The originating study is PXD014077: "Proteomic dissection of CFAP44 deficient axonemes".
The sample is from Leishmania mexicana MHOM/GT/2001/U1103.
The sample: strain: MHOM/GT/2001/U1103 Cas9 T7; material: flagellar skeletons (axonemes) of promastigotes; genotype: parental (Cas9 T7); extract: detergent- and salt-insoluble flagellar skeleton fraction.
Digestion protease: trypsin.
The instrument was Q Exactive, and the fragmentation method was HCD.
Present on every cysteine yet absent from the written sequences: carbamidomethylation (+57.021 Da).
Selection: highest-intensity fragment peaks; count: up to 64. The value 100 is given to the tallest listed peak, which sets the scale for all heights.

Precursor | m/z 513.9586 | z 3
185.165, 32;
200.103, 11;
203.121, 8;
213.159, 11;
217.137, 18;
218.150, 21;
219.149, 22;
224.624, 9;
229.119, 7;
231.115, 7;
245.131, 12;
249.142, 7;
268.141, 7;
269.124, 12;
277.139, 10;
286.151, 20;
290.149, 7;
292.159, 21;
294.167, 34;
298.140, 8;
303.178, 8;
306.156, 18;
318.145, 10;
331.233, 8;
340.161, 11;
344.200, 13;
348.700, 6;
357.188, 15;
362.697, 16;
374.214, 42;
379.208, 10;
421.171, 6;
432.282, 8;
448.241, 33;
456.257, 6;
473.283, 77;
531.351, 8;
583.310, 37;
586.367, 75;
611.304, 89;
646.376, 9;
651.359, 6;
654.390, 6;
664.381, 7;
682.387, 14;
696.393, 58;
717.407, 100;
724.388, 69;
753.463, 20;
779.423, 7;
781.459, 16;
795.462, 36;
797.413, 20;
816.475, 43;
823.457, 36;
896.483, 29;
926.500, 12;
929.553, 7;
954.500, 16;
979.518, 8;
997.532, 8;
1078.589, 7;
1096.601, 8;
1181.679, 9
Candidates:
1. RHPGYLVMLVAQR (confident, 99%)
Modifications: none | Formula: C69H114N22O16S | Calculated monoisotopic mass: 1538.8504 Da | Precursor mass error: +2.3 ppm | Explained intensity: 71% | Protein match: 40S ribosomal protein S7 (LMXM_01_0410, E9AJC9) | Residues: 88-100 | Taxon: Leishmania mexicana
Peak identities:
200.103	int(AQ)
203.121	int(VM-CO)
217.137	int(ML-CO)
224.624	b(4)²⁺
231.115	int(VM)
245.131	int(ML)
277.139	b(2)-NH3
286.151	y(2)-NH3
294.167	b(2)
303.178	y(2)
306.156	b(5)²⁺
318.145	int(PGY)
344.200	int(LVM)
357.188	y(3)-NH3
362.697	b(6)²⁺
374.214	y(3)
448.241	b(4)
456.257	y(4)-NH3
473.283	y(4)
583.310	a(5)
586.367	y(5)
611.304	b(5)
696.393	a(6)
717.407	y(6)
724.388	b(6)
795.462	a(7)
816.475	y(7)
823.457	b(7)
926.500	a(8)
929.553	y(8)
954.500	b(8)
Probable co-eluting peptide: IVERPSVLDVTLAK/3 at m/z 513.98, with b(2) 213.159, y(2) 218.150, y(3) 331.233, y(4) 432.282, y(5) 531.351, y(6) 646.376, b(6) 682.387, b(7) 781.459